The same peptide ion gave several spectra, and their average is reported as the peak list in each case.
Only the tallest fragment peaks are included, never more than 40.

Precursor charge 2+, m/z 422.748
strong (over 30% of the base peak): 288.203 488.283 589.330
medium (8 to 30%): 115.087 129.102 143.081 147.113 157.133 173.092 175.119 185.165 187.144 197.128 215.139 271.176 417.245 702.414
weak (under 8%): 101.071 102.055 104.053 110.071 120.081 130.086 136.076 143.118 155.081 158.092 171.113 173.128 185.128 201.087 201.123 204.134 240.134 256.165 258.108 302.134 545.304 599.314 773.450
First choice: AAITAELR
ID confidence: low, 50%
Next best: AAITAEIR [low, 50%]
Leucine and isoleucine cannot be told apart here.
Fragment annotation for the leading candidate: 589.33 (y5); 288.20 (y2); 488.28 (y4); 175.12 (y1); 115.09 (a2); 702.41 (y6); 143.08 (b2); 215.14 (internal-IT); 157.13 (internal-AI-CO); 187.14 (internal-IT-CO); 173.09 (internal-TA); 271.18 (y2-NH3); 197.13 (internal-IT-H2O); 417.25 (y3); 185.13 (internal-AI); 302.13 (internal-TAE); 158.09 (y1-NH3); 201.09 (internal-AE); 102.06 (Imm-E); 773.45 (y7); 155.08 (internal-TA-H2O); 256.17 (b3)

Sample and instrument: This sample is of Escherichia coli origin. The fragments were produced by HCD.